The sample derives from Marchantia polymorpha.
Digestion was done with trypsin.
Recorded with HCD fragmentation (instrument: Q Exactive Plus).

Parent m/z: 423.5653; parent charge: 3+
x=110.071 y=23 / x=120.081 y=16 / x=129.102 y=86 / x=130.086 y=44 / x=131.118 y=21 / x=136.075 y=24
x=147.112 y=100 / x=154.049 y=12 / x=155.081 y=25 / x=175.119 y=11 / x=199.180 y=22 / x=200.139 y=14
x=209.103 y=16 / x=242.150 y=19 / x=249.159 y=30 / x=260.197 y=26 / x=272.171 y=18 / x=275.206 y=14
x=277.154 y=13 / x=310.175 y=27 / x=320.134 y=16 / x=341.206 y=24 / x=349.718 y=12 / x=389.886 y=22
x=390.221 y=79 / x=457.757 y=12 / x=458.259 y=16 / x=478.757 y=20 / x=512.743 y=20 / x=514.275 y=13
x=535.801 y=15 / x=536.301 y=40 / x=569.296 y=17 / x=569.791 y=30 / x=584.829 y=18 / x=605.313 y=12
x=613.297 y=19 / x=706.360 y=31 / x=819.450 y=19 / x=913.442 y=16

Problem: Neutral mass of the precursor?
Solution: 1267.674 Da, calculated as (m/z − 1.00728) × 3.

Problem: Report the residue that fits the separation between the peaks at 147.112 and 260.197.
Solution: The gap is 113.085, which matches leucine or isoleucine (L/I), residue mass 113.084.

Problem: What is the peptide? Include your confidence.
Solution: IQAHLTSEELK (0.99)

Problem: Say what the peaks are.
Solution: 110.071 is H immonium | 129.102 is y1-H2O | 130.086 is y1-NH3 | 147.112 is y1 | 242.150 is b2 | 260.197 is y2 | 478.757 is y8++ | 514.275 is y9++ | 569.296 is y10-H2O++ | 569.791 is y10-NH3++ | 605.313 is y5 | 706.360 is y6 | 819.450 is y7